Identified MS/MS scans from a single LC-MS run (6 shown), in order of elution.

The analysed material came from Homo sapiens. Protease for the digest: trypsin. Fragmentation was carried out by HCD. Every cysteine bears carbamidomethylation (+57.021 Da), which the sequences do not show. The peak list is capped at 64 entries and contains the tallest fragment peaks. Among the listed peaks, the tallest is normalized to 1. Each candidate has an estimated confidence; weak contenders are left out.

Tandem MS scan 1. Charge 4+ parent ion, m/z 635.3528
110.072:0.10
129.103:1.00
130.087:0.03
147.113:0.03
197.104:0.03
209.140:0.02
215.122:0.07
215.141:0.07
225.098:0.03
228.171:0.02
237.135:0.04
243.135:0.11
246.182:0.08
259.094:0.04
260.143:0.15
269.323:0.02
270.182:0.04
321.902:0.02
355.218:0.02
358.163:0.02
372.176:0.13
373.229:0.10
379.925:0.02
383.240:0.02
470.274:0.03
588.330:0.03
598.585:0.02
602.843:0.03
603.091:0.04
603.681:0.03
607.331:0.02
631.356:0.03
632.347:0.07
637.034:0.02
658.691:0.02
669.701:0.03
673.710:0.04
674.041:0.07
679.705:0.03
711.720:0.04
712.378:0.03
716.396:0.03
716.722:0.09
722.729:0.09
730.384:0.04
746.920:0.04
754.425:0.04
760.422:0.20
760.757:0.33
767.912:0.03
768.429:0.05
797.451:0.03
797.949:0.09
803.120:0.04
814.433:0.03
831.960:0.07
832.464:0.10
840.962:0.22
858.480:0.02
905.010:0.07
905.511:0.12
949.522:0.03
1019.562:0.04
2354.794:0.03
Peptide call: MKIEEVKSTTKTQRIASHSHVK
Match confidence: high
Chemical formula: C108H188N34O34S
Theoretical neutral mass: 2537.3748 Da
Backbone bonds with an ion: 14 of 21
From protein: RuvB-like 1 (RUVBL1, Q9Y265)
Species: Homo sapiens
Precursor neutral mass: 2537.382 Da
Order not shown by the fragments: E5-V6, T10-K11, T12-S17
Fragment ions: 147.113 is y1; 246.182 is y2; 383.240 is y3; 470.274 is y4; 607.331 is y5; 632.347 is y11^2; 746.920 is y13^2; 797.451 is y14^2; 840.962 is y15^2; 905.010 is y16^2; 603.681 is y16^3; 679.705 is y18^3; 722.729 is y19^3; 760.422 is y20^3; 803.120 is y21^3; 260.143 is b2; 373.229 is b3; 730.384 is b6; 858.480 is b7; 129.103 is y1-H2O; 130.087 is y1-NH3; 228.171 is y2-H2O; 831.960 is y15-H2O^2; 355.218 is b3-H2O; 712.378 is b6-H2O; 358.163 is internal EEV; 372.176 is internal IEE; 110.072 is imm(H); 760.757 is y20^3 iso1; 832.464 is y15-H2O^2 iso1; 905.511 is y16^2 iso1

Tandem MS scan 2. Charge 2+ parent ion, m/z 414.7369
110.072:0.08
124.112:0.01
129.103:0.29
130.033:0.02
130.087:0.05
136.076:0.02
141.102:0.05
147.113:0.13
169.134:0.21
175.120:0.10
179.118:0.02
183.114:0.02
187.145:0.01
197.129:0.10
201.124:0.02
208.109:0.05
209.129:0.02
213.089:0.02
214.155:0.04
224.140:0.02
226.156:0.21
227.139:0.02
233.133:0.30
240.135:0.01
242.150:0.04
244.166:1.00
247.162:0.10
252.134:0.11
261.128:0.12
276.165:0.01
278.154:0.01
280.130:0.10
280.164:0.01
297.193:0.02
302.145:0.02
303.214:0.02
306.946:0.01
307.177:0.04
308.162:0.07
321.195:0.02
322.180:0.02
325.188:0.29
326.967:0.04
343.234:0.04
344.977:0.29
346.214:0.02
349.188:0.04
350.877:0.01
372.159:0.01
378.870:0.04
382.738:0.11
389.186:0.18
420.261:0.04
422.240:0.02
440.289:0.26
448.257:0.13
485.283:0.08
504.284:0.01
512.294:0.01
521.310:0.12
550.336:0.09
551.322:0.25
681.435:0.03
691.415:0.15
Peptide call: M(ox)LQPVPK
Match confidence: high
Chemical formula: C37H65N9O10S
Theoretical neutral mass: 827.4575 Da
Backbone bonds with an ion: 6 of 6
From protein: Helicase SRCAP (SRCAP, Q6ZRS2)
Species: Homo sapiens
Precursor neutral mass: 827.459 Da
Order not shown by the fragments: none
Fragment ions: 147.113 is y1; 244.166 is y2; 343.234 is y3; 440.289 is y4; 681.435 is y6; 261.128 is b2; 389.186 is b3; 129.103 is y1-H2O; 130.087 is y1-NH3; 226.156 is y2-H2O; 227.139 is y2-NH3; 551.322 is y5-NH3; 276.165 is y5-NH3^2; 197.129 is b2-CH4SO; 325.188 is b3-CH4SO; 372.159 is b3-NH3; 422.240 is b4-CH4SO; 521.310 is b5-CH4SO; 233.133 is a2; 382.738 is precursor-CH4SO^2; 214.155 is internal LQ-CO; 242.150 is internal LQ

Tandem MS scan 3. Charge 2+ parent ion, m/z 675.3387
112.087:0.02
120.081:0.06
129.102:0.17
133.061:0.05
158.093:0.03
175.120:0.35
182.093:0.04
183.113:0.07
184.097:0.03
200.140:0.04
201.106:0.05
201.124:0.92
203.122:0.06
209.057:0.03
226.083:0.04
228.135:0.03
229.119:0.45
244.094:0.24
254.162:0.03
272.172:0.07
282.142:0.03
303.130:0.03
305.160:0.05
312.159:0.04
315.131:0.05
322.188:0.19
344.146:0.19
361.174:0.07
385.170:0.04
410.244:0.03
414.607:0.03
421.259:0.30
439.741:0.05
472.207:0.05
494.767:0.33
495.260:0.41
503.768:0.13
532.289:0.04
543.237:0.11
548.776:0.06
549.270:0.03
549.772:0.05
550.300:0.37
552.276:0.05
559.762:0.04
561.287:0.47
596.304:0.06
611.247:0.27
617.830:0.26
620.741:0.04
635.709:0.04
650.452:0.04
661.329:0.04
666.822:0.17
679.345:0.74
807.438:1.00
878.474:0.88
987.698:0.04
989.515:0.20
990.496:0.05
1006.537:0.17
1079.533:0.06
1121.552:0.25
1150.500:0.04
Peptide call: DLDQAKEEVFR
Match confidence: high
Chemical formula: C58H92N16O21
Theoretical neutral mass: 1348.6623 Da
Backbone bonds with an ion: 10 of 10
From protein: Helicase SRCAP (SRCAP, Q6ZRS2)
Species: Homo sapiens
Precursor neutral mass: 1348.663 Da
Order not shown by the fragments: none
Fragment ions: 175.120 is y1; 322.188 is y2; 421.259 is y3; 550.300 is y4; 679.345 is y5; 807.438 is y6; 878.474 is y7; 439.741 is y7^2; 1006.537 is y8; 503.768 is y8^2; 1121.552 is y9; 561.287 is y9^2; 617.830 is y10^2; 229.119 is b2; 344.146 is b3; 472.207 is b4; 543.237 is b5; 158.093 is y1-NH3; 305.160 is y2-NH3; 532.289 is y4-H2O; 661.329 is y5-H2O; 989.515 is y8-NH3; 494.767 is y8-H2O^2; 495.260 is y8-NH3^2; 552.276 is y9-H2O^2; 201.124 is a2; 666.822 is precursor-NH3^2; 200.140 is internal AK; 244.094 is internal DQ; 315.131 is internal DQA; 112.087 is imm(R-NH3); 120.081 is imm(F)

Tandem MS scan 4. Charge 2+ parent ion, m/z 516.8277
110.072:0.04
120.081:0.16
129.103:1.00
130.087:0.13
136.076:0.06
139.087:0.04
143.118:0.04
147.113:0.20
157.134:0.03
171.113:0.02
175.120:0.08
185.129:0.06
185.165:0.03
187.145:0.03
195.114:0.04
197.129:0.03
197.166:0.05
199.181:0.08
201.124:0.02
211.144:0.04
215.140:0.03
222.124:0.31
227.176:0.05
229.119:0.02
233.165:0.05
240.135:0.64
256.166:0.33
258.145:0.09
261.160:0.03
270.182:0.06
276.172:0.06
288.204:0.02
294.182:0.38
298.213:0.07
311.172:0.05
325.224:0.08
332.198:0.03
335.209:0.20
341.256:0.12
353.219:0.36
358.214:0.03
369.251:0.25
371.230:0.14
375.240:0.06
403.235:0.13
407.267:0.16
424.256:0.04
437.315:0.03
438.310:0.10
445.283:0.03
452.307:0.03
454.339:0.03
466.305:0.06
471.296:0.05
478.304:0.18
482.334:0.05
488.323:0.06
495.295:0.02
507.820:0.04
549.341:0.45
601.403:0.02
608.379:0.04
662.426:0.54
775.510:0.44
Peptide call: EKIIAALFK
Match confidence: high
Chemical formula: C50H85N11O12
Theoretical neutral mass: 1031.6379 Da
Backbone bonds with an ion: 8 of 8
From protein: Transformation/transcription domain-associated protein (TRRAP, Q9Y4A5)
Species: Homo sapiens
Precursor neutral mass: 1031.641 Da
Order not shown by the fragments: none
Fragment ions: 147.113 is y1; 294.182 is y2; 407.267 is y3; 478.304 is y4; 549.341 is y5; 662.426 is y6; 775.510 is y7; 452.307 is y8^2; 258.145 is b2; 371.230 is b3; 129.103 is y1-H2O; 130.087 is y1-NH3; 276.172 is y2-H2O; 240.135 is b2-H2O; 353.219 is b3-H2O; 466.305 is b4-H2O; 608.379 is b6-H2O; 507.820 is precursor-H2O^2; 157.134 is internal IA-CO; 185.129 is internal IA; 199.181 is internal II-CO; 227.176 is internal II; 233.165 is internal LF-CO; 256.166 is internal IAA; 261.160 is internal LF; 298.213 is internal IIA; 332.198 is internal ALF; 369.251 is internal IIAA; 403.235 is internal AALF; 120.081 is imm(F)

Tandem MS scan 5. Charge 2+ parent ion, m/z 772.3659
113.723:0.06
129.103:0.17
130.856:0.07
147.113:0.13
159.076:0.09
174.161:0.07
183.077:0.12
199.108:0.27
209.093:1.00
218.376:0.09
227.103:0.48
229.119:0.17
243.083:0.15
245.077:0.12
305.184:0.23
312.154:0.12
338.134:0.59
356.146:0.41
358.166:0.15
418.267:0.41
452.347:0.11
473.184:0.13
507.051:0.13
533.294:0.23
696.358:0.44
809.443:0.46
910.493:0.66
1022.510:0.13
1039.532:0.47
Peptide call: (ac)-TTEMETIYDLGTK
Match confidence: high
Chemical formula: C66H106N14O26S
Theoretical neutral mass: 1542.7123 Da
Backbone bonds with an ion: 8 of 12
From protein: RuvB-like 2 (RUVBL2, Q9Y230)
Species: Homo sapiens
Precursor neutral mass: 1542.717 Da
Order not shown by the fragments: T1-M4, G11-T12
Fragment ions: 147.113 is y1; 305.184 is y3; 418.267 is y4; 533.294 is y5; 696.358 is y6; 809.443 is y7; 910.493 is y8; 1039.532 is y9; 129.103 is y1-H2O; 1022.510 is y9-NH3; 227.103 is b2-H2O; 356.146 is b3-H2O; 159.076 is internal GT; 229.119 is internal DL

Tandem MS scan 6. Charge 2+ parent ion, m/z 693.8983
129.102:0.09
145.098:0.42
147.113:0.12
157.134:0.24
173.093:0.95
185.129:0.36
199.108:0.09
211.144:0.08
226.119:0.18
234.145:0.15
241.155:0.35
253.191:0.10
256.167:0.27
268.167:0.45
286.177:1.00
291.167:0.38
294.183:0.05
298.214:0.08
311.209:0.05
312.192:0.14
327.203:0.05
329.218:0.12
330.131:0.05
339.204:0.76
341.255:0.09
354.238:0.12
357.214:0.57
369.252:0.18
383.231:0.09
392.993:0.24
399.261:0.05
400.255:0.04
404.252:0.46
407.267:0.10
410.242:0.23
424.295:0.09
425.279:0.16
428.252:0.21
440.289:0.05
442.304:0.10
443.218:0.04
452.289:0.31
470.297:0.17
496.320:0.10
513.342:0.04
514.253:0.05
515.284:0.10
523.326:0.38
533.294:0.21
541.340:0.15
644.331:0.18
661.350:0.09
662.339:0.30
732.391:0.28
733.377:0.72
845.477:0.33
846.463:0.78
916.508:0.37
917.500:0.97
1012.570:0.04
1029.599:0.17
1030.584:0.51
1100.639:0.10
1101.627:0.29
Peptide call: TALALAIAQ(deam)ELGSK
Match confidence: high
Chemical formula: C61H107N15O21
Theoretical neutral mass: 1385.7766 Da
Backbone bonds with an ion: 12 of 13
From protein: RuvB-like 1 (RUVBL1, Q9Y265)
Species: Homo sapiens
Precursor neutral mass: 1385.782 Da
Order not shown by the fragments: T1-A2
Fragment ions: 147.113 is y1; 234.145 is y2; 291.167 is y3; 404.252 is y4; 533.294 is y5; 662.339 is y6; 733.377 is y7; 846.463 is y8; 917.500 is y9; 1030.584 is y10; 1101.627 is y11; 173.093 is b2; 286.177 is b3; 357.214 is b4; 470.297 is b5; 541.340 is b6; 129.102 is y1-H2O; 515.284 is y5-H2O; 644.331 is y6-H2O; 1012.570 is y10-H2O; 268.167 is b3-H2O; 339.204 is b4-H2O; 452.289 is b5-H2O; 523.326 is b6-H2O; 145.098 is a2; 329.218 is a4; 442.304 is a5; 513.342 is a6; 157.134 is internal AL-CO; 185.129 is internal AL; 256.167 is internal ALA; 298.214 is internal LAL; 330.131 is internal AQ(deam)E; 369.252 is internal ALAL; 443.218 is internal IAQ(deam)E